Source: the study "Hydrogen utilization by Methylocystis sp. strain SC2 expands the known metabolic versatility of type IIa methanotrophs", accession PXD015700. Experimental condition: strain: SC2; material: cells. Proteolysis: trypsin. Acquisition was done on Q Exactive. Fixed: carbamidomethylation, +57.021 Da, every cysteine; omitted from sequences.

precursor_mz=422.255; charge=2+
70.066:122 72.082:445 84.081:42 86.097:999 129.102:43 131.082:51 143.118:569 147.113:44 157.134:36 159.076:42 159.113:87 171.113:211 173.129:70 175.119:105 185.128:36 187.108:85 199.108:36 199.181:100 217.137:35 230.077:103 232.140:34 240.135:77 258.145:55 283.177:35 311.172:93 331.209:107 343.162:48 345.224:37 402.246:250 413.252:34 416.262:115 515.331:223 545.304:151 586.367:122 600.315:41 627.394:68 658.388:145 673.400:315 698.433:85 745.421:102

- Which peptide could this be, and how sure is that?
  GLSAIAGVR
Reliability: very high

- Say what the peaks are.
  86.097 -> Imm-L/I, 143.118 -> a2, 72.082 -> Imm-V, 673.400 -> y7, 402.246 -> y4, 515.331 -> y5, 171.113 -> b2, 586.367 -> y6, 331.209 -> y3, 175.119 -> y1, 311.172 -> b4-H2O, 240.135 -> b3-H2O, 258.145 -> b3, 131.082 -> internal SA-CO, 159.076 -> internal SA, 185.128 -> internal AI, 157.134 -> internal AI-CO, 413.252 -> precursor-H2O^2+

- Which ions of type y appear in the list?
  y1, y3, y4, y5, y6 and y7.